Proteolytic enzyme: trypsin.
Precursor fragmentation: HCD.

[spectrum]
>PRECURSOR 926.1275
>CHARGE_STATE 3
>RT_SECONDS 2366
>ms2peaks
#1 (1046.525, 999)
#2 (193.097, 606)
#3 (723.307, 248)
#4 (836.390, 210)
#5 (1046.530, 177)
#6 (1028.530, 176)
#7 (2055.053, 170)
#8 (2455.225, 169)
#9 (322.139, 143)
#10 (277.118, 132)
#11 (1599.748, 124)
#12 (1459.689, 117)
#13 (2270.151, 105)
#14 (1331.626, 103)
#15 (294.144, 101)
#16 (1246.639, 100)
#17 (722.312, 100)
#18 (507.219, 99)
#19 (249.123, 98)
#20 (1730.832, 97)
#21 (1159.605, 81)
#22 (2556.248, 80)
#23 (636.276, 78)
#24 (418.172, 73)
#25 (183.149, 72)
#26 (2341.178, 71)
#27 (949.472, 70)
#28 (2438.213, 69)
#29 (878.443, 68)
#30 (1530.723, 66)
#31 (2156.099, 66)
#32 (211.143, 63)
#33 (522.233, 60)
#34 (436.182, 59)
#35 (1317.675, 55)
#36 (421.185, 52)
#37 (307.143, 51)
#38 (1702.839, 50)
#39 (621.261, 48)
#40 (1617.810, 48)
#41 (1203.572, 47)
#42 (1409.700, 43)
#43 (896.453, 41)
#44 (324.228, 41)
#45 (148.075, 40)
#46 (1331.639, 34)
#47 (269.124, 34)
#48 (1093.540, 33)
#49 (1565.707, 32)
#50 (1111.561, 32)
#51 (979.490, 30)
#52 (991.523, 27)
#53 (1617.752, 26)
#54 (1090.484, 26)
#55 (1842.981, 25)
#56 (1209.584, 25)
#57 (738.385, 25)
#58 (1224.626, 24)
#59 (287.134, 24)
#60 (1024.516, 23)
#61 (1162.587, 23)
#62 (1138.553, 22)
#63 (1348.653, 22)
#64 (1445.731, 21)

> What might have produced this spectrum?
[Carbamidomethyl]-YTNANTPDRLQQASLPLLSNTNC[Carbamidomethyl]K
Assignment confidence: probable

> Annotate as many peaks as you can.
{"183.15": "int. LP-28", "193.10": "a1", "211.14": "int. LP", "269.12": "int. TNA-18", "287.13": "int. TNA", "294.14": "a2", "307.14": "y2", "322.14": "b2", "324.23": "int. LPL", "418.17": "b3-18", "421.19": "y3", "436.18": "b3", "507.22": "b4", "522.23": "y4", "621.26": "b5", "636.28": "y5", "722.31": "b6", "723.31": "y6", "738.39": "int. PDRLQQ", "836.39": "y7", "949.47": "y8", "1028.53": "y9-18", "1046.53": "y9", "1090.48": "b9", "1159.61": "y10", "1162.59": "y21-17^2", "1203.57": "b10", "1246.64": "y11", "1317.68": "y12", "1331.64": "b11", "1445.73": "y13", "1459.69": "b12", "1530.72": "b13", "1599.75": "b14-18", "1617.75": "b14", "1702.84": "a15", "1730.83": "b15", "1842.98": "y16", "2055.05": "y18", "2156.10": "y19", "2270.15": "y20", "2341.18": "y21", "2438.21": "y22-17", "2455.23": "y22", "2556.25": "y23"}

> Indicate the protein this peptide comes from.
Chymotrypsinogen A (P00766, Bos taurus), residues 146 to 169; number of other genes with the same peptide: 1.

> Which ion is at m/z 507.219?
The peak at m/z 507.219 belongs to b4, i.e. the first 4 residues (YTNA), charge 1+.

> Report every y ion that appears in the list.
y2, y3, y4, y5, y6, y7, y8, y9, y10, y11, y12, y13, y16, y18, y19, y20, y21, y22 and y23.